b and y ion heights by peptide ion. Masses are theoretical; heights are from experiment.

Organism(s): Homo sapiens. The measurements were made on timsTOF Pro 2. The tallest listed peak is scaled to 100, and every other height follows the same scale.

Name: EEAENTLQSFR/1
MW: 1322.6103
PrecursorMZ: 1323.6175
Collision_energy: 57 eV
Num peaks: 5
259.092 100 b2
409.219 70 y3
674.263 35 b6
865.453 37 y7
1065.532 44 y9

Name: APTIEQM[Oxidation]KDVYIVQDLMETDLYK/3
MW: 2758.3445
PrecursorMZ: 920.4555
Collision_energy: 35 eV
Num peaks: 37
310.176 22 y2
383.229 29 b4
423.260 50 y3
450.213 19 y7^2
538.287 24 y4
565.282 31 b10^2
628.297 37 y10^2
639.335 36 y5
640.330 32 b6
646.813 36 b11^2
677.832 62 y11^2
703.355 61 b12^2
734.374 39 y12^2
752.889 59 b13^2
768.377 24 y6
816.919 100 b14^2
865.440 44 y14^2
874.432 43 b15^2
899.418 49 y7
915.460 22 b8
922.953 60 y15^2
930.974 31 b16^2
996.494 30 b17^2
1012.502 13 y8
1061.016 54 b18^2
1111.540 26 b19^2
1127.529 11 y9
1129.556 28 b10
1189.069 6 y19^2
1245.611 33 y20^2
1255.588 12 y10
1292.619 27 b11
1296.135 26 y21^2
1307.127 17 b22^2
1354.656 27 y11
1405.703 6 b12
1504.772 14 b13

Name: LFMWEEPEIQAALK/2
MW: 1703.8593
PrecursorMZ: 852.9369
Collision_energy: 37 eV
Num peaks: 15
261.160 55 b2
392.200 65 b3
402.271 58 y4
530.330 31 y5
578.280 19 b4
643.414 47 y6
707.322 39 b5
836.365 65 b6
869.509 80 y8
933.417 35 b7
998.552 100 y9
1127.594 21 y10
1313.674 22 y11
1444.714 16 y12
1445.677 44 b12

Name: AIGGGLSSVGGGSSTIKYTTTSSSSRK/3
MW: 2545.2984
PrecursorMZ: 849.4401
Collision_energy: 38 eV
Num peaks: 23
299.171 29 b4
356.193 61 b5
469.277 61 b6
477.278 48 y4
556.309 89 b7
564.310 30 y5
651.342 71 y6
742.409 43 b9
796.918 47 b18^2
799.431 43 b10
817.423 84 y15^2
845.934 41 y16^2
847.441 54 b19^2
853.437 28 y8
874.445 85 y17^2
902.955 100 y18^2
952.490 47 y19^2
954.485 63 y9
996.006 83 y20^2
1039.522 100 y21^2
1117.548 11 y10
1124.574 51 y23^2
1181.596 27 y25^2

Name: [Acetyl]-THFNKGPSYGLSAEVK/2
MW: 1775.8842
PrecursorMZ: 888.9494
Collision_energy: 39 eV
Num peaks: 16
281.124 94 b2
428.193 66 b3
446.261 12 y4
542.236 64 b4
670.331 100 b5
727.352 98 b6
866.462 35 y8
953.494 59 y9
1050.547 52 y10
1074.500 87 b9
1107.568 47 y11
1131.522 13 b10
1235.663 13 y12
1244.606 51 b11
1349.706 52 y13
1531.718 27 b14

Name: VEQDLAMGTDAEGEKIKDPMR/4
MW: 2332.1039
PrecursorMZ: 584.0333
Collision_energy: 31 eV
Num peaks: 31
229.118 17 b2
357.177 16 b3
380.213 14 y6^2
403.212 41 y3
472.204 9 b4
508.781 33 y8^2
518.239 14 y4
537.292 20 y9^2
585.288 37 b5
601.814 44 y10^2
637.332 14 y11^2
646.334 23 y5
656.325 29 b6
694.846 40 y12^2
745.369 15 y13^2
759.418 23 y6
773.880 100 y14^2
787.365 12 b7
839.400 35 y15^2
844.387 12 b8
844.396 15 b16^2
874.919 22 y16^2
887.513 10 y7
908.443 3 b17^2
931.461 14 y17^2
988.974 15 y18^2
1014.483 9 b19^2
1016.556 18 y8
1060.462 15 b10
1073.577 9 y9
1202.620 20 y10

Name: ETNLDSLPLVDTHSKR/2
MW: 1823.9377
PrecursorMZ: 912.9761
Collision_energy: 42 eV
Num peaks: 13
303.214 74 y2
458.225 76 b4
527.305 99 y4
573.251 73 b5
628.353 71 y5
660.284 53 b6
743.379 99 y6
773.368 69 b7
842.448 33 y7
955.532 71 y8
1052.585 97 y9
1197.600 100 b11
1252.701 54 y11